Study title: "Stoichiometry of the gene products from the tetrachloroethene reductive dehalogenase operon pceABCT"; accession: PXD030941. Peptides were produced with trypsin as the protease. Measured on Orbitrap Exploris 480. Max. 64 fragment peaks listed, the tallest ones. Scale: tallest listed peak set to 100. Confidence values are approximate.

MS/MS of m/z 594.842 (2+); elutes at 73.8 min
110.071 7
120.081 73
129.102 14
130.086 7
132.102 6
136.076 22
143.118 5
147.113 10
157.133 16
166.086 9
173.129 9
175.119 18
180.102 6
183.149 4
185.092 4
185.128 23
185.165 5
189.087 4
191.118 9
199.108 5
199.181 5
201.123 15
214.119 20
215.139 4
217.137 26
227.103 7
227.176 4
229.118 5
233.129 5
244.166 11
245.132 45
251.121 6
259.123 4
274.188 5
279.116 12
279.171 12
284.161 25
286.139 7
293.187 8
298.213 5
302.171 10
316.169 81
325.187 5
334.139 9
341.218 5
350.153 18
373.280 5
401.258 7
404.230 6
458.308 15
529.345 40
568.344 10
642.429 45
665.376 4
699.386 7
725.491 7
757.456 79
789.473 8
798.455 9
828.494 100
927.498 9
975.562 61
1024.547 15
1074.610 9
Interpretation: GGVFADIAALVR
Posterior probability: 99%
PTMs: none | Formula: C54H89N15O15 | Calculated monoisotopic mass: 1187.6663 Da | Backbone bonds with an ion: 8 of 11 | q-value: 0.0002 | Neutral mass: 1187.669 Da | Peptide ends: one end was not made by the enzyme | Order taken from the database: G1-V3, A9-L10
Fragment assignments:
immonium F 120.081
int(IA-CO) 157.133
y1 175.119
int(IA) 185.128
int(DI-CO) 201.123
b3 214.119
int(DI) 229.118
y2 274.188
int(FAD) 334.139
y4 458.308
y5 529.345
y6 642.429
y7 757.456
y8 828.494
y9 975.562